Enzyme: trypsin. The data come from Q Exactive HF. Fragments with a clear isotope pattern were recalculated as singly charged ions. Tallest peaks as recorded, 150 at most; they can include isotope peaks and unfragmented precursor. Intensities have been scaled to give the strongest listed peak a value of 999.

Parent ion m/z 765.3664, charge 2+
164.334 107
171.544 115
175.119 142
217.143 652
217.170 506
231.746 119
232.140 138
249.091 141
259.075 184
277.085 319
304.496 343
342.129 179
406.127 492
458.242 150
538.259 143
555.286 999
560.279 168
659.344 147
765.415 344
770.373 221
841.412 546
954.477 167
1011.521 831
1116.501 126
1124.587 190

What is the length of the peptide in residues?
Peptide length = 14 residues.

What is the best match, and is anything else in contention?
M(+15.99)EELGLASQPPEGR
Conf.: high
Also possible: none close

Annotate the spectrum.
555.29 [y5] | 1011.52 [y10] | 841.41 [y8] | 406.13 [b3] | 277.09 [b2] | 770.37 [y7] | 259.08 [b2-H2O] | 342.13 [b3-CH4SO] | 458.24 [y4] | 538.26 [y5-NH3] | 175.12 [y1] | 249.09 [a2] | 232.14 [y2]

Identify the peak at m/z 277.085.
That peak, m/z 277.085, is b2: the first 2 residues (ME), charge 1+.

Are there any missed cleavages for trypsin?
No site was missed.

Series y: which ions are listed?
y1, y2, y4, y5, y7, y8 and y10.